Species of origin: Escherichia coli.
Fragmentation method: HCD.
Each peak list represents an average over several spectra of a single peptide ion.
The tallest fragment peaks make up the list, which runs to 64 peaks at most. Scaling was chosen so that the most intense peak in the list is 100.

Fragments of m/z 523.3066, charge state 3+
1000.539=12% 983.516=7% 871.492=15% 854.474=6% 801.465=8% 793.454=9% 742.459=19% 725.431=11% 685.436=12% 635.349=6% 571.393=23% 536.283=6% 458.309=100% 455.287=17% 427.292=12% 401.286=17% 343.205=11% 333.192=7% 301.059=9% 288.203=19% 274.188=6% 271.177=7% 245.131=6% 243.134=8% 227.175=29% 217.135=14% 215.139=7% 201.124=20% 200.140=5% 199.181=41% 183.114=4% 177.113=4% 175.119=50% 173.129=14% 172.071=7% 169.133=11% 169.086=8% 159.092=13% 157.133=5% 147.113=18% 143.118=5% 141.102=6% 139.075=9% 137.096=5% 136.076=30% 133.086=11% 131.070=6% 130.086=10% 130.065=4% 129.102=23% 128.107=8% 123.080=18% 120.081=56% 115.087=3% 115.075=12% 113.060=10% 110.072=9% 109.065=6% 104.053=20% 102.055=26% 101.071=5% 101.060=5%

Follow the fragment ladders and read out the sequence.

The precursor appears at m/z 523.3066 with charge 3+; its neutral mass is 1566.898 Da.

The y series is read from the C-terminus and starts from water plus a proton (19.018):
y1 175.119: +156.101 = R
y2 288.203: +113.084 = L/I
y3 401.286: +113.083 = L/I
y4 458.309: +57.023 = G
y5 571.393: +113.084 = L/I
y6 685.436: +114.043 = N
y7 742.459: +57.023 = G
y8 871.492: +129.033 = E
y9 1000.539: +129.047 = E
Gap between the last y ion and the whole peptide (MH+): 567.37 = residues not identified by this step

Starting from a proton (1.007), the b series reads from the N-terminus:
b2 227.175: +226.168 = a gap consistent with L/I + L/I
b4 455.287: +228.112 = a gap that fits D + L/I, or E + V, or M + P (order open)

The complement of y 1000.539 lies 113.09 from b 455.287: L/I

These steps get as far as <226.168><228.112>LEEGNLGLLR, leaving the gaps open. Leu and Ile weigh the same, so both are written L.

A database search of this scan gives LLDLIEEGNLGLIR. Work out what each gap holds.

226.168 Da is LL, whose residues add up to 226.168.
228.112 Da is DL, whose residues add up to 228.111.
Peptide mass: 1566.898 Da (calculated).

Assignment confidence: 99%
Labelled peaks: y_4 (458.31) | y_1 (175.12) | a_2 (199.18) | b_2 (227.18) | E immonium (102.06) | y_5 (571.39) | y_2 (288.20) | y_7 (742.46) | b_4 (455.29) | y_3 (401.29) | y_8 (871.49) | y_9 (1000.54) | a_4 (427.29) | y_6 (685.44) | y_7-NH3 (725.43) | internal-IE (243.13) | internal-IE-CO (215.14) | y_9-NH3 (983.52) | internal-GN (172.07) | y_2-NH3 (271.18) | y_8-NH3 (854.47)